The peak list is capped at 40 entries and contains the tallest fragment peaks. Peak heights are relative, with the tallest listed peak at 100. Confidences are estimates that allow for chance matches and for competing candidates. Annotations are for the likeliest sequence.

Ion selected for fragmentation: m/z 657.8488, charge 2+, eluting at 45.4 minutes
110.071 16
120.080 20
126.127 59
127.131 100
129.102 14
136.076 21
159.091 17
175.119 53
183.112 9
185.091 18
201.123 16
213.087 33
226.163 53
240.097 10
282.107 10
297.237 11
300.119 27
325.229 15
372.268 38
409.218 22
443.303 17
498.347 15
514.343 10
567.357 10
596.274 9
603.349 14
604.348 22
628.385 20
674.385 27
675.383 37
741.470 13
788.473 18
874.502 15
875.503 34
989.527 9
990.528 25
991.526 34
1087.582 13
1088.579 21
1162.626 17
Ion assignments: 175.12 -> y1, 603.35 -> y5, 674.39 -> y6, 874.50 -> y8, 989.53 -> y9, 201.12 -> a2
Putative IDs:
1. LDPDSLATLVDR, probability 0.90
Chemical formula: C56H95N15O21
Bond coverage: 5 of 11
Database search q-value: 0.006
From protein: Aminopeptidase N (pepN, A0AA45LBF1)
Location: 548-559
Protein's organism: Actinosynnema pretiosum
Observed mass: 1313.683 Da
Order not fixed by the main ion series: L1-P3, S5-L6, T8-D11

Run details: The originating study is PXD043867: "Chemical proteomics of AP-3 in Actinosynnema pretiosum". Material from Actinosynnema pretiosum was analysed. Experimental condition: strain: ATCC 31280; material: mycelium cell lysate; genotype: wild type; extract: photoaffinity probe pull-down, streptavidin enrichment; tmt mix: dead-YNE control probe (126) and QG-YNE AP-3 probe (127). enzyme=trypsin. Fragment spectra were generated by HCD and measured on Orbitrap Fusion Lumos.